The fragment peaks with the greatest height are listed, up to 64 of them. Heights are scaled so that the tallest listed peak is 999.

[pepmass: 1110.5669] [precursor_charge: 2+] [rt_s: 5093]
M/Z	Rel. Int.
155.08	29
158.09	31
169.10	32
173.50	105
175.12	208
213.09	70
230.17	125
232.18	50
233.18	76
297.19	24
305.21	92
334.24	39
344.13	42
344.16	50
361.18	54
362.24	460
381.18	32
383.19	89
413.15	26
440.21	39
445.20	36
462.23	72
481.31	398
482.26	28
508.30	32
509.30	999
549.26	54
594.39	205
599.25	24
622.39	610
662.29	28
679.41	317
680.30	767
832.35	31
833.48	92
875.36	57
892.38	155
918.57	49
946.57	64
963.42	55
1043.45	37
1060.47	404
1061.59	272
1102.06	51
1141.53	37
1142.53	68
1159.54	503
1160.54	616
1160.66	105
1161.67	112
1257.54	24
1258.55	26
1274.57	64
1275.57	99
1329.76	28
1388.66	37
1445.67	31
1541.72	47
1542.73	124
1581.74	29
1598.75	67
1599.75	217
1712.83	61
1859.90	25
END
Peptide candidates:
1. [+304.2071]-GFIGPGIDVPAPDMSTGER (prob. 99%)
Mods: a TMTpro tag on the N-terminus; Formula: C91[13C]7H155N23[15N]2O31S; Mass error: -1.1 ppm; Intensity explained: 87%; Protein match: Glutamate dehydrogenase 1, mitochondrial (Glud1, P10860); Measured neutral mass: 2219.119 Da
Ions assigned: 155.08 is int GP, 158.09 is y1-17, 169.10 is int PA, 175.12 is y1, 213.09 is int PD, 305.21 is tag ion, 334.24 is a1, 344.13 is int PDM, 344.16 is y3-17, 361.18 is y3, 362.24 is b1, 381.18 is int PAPD, 383.19 is int PGID, 445.20 is y4-17, 462.23 is y4, 481.31 is a2, 482.26 is int PGIDV, 509.30 is b2, 549.26 is y5, 594.39 is a3, 599.25 is int PAPDMS, 622.39 is b3, 662.29 is y6-18, 679.41 is b4, 680.30 is y6, 833.48 is b6, 875.36 is y8-17, 892.38 is y8, 918.57 is a7, 946.57 is b7, 963.42 is y9, 1043.45 is y10-17, 1060.47 is y10, 1061.59 is b8, 1102.06 is precursor-17^2, 1141.53 is y11-18, 1159.54 is y11, 1160.54 is y11 13C, 1160.66 is b9, 1161.67 is b9 13C, 1257.54 is y12-17, 1258.55 is y12-17 13C, 1274.57 is y12, 1275.57 is y12 13C, 1541.72 is y15, 1598.75 is y16

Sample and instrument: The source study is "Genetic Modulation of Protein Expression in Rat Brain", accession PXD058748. The sample was prepared from Rattus norvegicus. Sample details: material: whole brain. Proteins were cut into peptides with trypsin. The instrument in this experiment was Orbitrap Fusion; ions were fragmented by HCD.